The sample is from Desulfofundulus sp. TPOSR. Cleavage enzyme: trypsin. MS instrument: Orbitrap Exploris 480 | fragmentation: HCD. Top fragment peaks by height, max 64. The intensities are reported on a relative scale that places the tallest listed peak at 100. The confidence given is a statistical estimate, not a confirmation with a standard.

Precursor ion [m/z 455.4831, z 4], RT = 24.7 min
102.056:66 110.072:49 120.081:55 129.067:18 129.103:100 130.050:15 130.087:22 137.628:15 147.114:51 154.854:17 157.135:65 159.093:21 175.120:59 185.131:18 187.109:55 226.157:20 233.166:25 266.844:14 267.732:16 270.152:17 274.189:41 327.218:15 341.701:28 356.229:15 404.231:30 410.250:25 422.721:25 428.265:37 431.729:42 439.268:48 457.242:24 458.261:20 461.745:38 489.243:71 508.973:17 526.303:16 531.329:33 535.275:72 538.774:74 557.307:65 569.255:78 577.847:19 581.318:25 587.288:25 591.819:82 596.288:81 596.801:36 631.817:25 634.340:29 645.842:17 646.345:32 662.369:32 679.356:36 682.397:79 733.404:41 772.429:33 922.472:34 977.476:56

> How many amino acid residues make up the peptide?
16 residues in total.

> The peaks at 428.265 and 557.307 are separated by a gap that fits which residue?
The step is 129.042; glutamate (E) has residue mass 129.043 and matches it.

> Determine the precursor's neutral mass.
1817.903 Da [(m/z − 1.00728) × 4].

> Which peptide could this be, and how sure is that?
GRLTEADVDEAMKEVR - 99%

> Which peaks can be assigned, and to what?
596.288 is y10++, 538.774 is y9++, 489.243 is y8++, 102.056 is imm. E, 557.307 is b5, 175.120 is y1, 977.476 is y8, 431.729 is y7++, 733.404 is y6, 274.189 is y2, 428.265 is b4, 531.329 is y4, 662.369 is y5, 587.288 is y10-H2O++, 422.721 is y7-H2O++, 631.817 is y11++, 410.250 is b4-H2O, 270.152 is b5-H2O++, 327.218 is b3

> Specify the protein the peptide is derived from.
Signal recognition particle protein (ffh, A0A6N7IRU8, Desulfofundulus thermobenzoicus), residues 21 to 36; the same sequence is also encoded elsewhere (other genes: 1).

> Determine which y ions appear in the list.
y1, y2, y4, y5, y6, y7, y8, y9, y10 and y11.